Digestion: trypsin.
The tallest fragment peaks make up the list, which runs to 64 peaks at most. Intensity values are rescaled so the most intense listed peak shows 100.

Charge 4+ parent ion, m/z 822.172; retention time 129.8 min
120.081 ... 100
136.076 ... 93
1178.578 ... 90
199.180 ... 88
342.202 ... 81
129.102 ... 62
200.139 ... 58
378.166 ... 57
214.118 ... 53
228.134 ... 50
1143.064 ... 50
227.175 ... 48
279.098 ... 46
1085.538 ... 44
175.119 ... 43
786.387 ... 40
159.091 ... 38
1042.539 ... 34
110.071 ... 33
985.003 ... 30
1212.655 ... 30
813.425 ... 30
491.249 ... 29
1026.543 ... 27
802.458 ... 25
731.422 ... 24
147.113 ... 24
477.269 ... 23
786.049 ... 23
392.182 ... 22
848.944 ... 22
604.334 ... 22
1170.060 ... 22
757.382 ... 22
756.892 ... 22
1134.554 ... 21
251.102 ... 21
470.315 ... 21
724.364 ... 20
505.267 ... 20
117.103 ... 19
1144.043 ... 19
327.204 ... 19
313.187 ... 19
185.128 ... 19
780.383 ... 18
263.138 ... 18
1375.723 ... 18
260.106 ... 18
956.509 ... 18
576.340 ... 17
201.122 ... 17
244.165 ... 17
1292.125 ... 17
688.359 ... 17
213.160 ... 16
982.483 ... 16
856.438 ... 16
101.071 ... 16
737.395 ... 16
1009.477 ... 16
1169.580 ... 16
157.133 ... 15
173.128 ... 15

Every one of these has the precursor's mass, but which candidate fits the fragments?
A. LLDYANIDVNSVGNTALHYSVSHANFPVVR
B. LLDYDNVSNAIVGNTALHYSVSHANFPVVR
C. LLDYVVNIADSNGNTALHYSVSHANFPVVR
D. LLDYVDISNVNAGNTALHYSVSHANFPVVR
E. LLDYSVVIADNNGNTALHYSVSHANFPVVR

C - LLDYVVNIADSNGNTALHYSVSHANFPVVR. A count of matched b and y ions gives 16 for A, 16 for B, 22 for C, 18 for D and 16 for E.

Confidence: almost certain, 99%
Peak identities: 175.119 y1+, 470.315 y4+, 731.422 y6+, 802.458 y7+, 1026.543 y9+, 1212.655 y11+, 1375.723 y12+, 688.359 y12++, 756.892 y13++, 813.425 y14++, 848.944 y15++, 956.509 y17++, 985.003 y18++, 1085.538 y20++, 1143.064 y21++, 1178.578 y22++, 786.049 y22+++, 1292.125 y24++, 227.175 b2+, 342.202 b3+, 505.267 b4+, 604.334 b5+, 1134.554 y21-NH3++, 1169.580 y22-H2O++, 1170.060 y22-NH3++, 199.180 a2+, 477.269 a4+, 576.340 a5+, 157.133 IA-CO internal, 185.128 IA internal, 200.139 NI-CO internal, 214.118 VN internal, 228.134 NI internal, 251.102 YS internal, 263.138 YV internal, 279.098 DY internal, 313.187 VVN internal, 327.204 VNI internal, 378.166 DYV internal, 392.182 LDY internal, 491.249 LDYV internal, 110.071 imm(H), 120.081 imm(F), 136.076 imm(Y), 786.387 y22+++ isotope